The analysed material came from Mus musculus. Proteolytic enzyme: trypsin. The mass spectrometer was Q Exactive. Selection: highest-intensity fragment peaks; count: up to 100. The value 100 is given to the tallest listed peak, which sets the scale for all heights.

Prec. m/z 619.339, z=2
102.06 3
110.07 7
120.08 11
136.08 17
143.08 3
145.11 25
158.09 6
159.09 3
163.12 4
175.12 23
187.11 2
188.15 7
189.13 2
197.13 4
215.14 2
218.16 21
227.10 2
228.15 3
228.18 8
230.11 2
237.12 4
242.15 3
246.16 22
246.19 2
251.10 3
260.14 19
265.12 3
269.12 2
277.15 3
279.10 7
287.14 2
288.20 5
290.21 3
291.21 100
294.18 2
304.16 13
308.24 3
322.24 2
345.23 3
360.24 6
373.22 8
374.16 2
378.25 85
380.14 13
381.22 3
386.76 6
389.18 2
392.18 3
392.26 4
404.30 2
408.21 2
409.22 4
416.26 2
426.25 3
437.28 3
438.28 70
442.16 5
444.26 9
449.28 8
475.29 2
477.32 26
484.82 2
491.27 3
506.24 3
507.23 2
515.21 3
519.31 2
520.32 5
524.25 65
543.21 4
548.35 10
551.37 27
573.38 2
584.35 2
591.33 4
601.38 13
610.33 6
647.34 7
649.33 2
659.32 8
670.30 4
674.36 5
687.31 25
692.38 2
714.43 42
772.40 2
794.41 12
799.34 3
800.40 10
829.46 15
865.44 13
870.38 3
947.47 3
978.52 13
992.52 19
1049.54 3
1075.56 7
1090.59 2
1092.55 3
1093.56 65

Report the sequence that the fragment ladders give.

The precursor appears at m/z 619.339 with charge 2+; its neutral mass is 1236.663 Da.

Start at 19.018 (water plus a proton) and follow the y series from the C-terminus:
y1 291.21: +272.19 = K(+144.10)
y2 438.28: +147.07 = F
y3 551.37: +113.09 = L/I
y4 714.43: +163.06 = Y
y5 829.46: +115.03 = D
y6 992.52: +163.06 = Y
From the final y ion to the whole peptide (MH+): 245.15 = T with the terminal +144.10

Stepping through the b ions from the N-terminus, beginning from a proton (1.007):
b1 246.16: +245.15 = T with the terminal +144.10
b2 409.22: +163.06 = Y
b3 524.25: +115.03 = D
b4 687.31: +163.06 = Y
b5 800.40: +113.09 = L/I
b6 947.47: +147.07 = F
From the last b ion to the whole peptide (MH+ - H2O): 272.19 = K(+144.10)

The matching sequence is (+144.10)-TYDYLFK(+144.10), which has a calculated mass of 1236.663 Da. The mass differences alone cannot distinguish L from I.

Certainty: 99%
Annotation: 291.21 y1, 438.28 y2, 524.25 b3, 714.43 y4, 551.37 y3, 145.11 cleaved tag, 687.31 b4, 246.16 b1, 218.16 a1, 992.52 y6, 136.08 imm Y, 829.46 y5, 120.08 imm F, 800.40 b5, 659.32 a4, 279.10 int(YD), 610.33 precursor-18^2, 442.16 int(YDY), 409.22 b2, 251.10 int(YD-28), 392.18 int(DYL), 947.47 b6, 381.22 a2, 506.24 b3-18, 277.15 int(YL), 772.40 a5